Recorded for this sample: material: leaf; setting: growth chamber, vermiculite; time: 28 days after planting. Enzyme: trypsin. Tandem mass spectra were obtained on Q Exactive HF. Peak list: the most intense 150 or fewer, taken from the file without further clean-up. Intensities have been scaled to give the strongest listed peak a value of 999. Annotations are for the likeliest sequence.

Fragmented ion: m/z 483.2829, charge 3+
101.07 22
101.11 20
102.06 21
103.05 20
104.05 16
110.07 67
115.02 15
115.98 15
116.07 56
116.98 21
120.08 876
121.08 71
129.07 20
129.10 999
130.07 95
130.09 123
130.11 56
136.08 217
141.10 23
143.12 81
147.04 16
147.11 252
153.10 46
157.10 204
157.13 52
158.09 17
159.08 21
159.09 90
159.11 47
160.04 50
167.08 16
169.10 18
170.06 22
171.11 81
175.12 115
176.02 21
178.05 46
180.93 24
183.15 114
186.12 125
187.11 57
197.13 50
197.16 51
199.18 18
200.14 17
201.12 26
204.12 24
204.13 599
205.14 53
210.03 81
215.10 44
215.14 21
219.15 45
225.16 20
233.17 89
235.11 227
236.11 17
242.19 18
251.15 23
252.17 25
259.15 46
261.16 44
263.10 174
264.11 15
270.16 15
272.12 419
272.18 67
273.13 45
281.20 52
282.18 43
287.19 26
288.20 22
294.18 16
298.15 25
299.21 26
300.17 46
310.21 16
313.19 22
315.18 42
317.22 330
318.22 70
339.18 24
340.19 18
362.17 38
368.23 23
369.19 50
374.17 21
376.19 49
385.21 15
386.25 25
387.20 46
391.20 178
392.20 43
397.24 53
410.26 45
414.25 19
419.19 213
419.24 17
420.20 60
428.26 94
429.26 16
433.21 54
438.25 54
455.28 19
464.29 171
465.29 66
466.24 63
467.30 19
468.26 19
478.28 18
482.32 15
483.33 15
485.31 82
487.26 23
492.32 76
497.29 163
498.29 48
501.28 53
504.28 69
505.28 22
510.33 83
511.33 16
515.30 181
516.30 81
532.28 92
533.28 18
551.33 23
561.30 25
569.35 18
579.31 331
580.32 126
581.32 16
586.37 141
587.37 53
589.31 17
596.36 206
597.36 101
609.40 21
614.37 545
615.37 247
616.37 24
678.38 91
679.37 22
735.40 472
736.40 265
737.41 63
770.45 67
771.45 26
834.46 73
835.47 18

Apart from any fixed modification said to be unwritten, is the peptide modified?
None to report.

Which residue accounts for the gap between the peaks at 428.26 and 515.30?
It works out to 87.04, which fits serine (S) (residue mass 87.03).

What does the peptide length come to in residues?
Residues: 13.

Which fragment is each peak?
101.11 is a1 | 120.08 is imm F | 121.08 is imm F iso1 | 129.10 is y1-18 | 130.09 is y1-17 | 130.11 is y1-18 iso1 | 143.12 is internal-IG-28 | 147.11 is y1 | 157.10 is internal-VG | 158.09 is b2^2 | 159.09 is imm W | 159.11 is y3^2 | 171.11 is internal-IG | 186.12 is y2-18 | 187.11 is y2-17 | 201.12 is internal-IS | 204.13 is y2 | 205.14 is y2 iso1 | 215.10 is internal-VD | 233.17 is internal-FI-28 | 235.11 is internal-DF-28 | 236.11 is internal-DF-28 iso1 | 261.16 is internal-FI | 263.10 is internal-DF | 264.11 is internal-DF iso1 | 272.12 is internal-GVD | 272.18 is internal-WI-28 | 273.13 is internal-GVD iso1 | 287.19 is a2 | 298.15 is b2-17 | 299.21 is y3-18 | 300.17 is internal-WI | 315.18 is b2 | 317.22 is y3 | 318.22 is y3 iso1 | 362.17 is internal-VDF | 369.19 is internal-WIS-18 | 376.19 is internal-DFI | 387.20 is internal-WIS | 410.26 is b3-18 | 419.19 is internal-GVDF | 420.20 is internal-GVDF iso1 | 428.26 is b3 | 433.21 is internal-DFIG | 464.29 is y4 | 465.29 is y4 iso1 | 497.29 is b4-18 | 498.29 is b4-18 iso1 | 515.30 is b4 | 516.30 is b4 iso1 | 561.30 is y5-18 | 579.31 is y5 | 580.32 is y5 iso1 | 581.32 is y5 iso2 | 586.37 is a5 | 587.37 is a5 iso1 | 596.36 is b5-18 | 597.36 is b5-18 iso1 | 614.37 is b5 | 615.37 is b5 iso1 | 616.37 is b5 iso2 | 678.38 is y6 | 735.40 is y7 | 736.40 is y7 iso1 | 737.41 is y7 iso2 | 770.45 is b7 | 771.45 is b7 iso1 | 834.46 is y8 | 835.47 is y8 iso1

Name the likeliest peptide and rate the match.
KWISVVGVDFIGK
Confidence: 99%

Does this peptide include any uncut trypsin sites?
Number missed: 1, directly after K1.

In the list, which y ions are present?
y1, y2, y3, y4, y5, y6, y7 and y8.

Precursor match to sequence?
The error is +2.3 ppm relative to the theoretical m/z of 483.2818.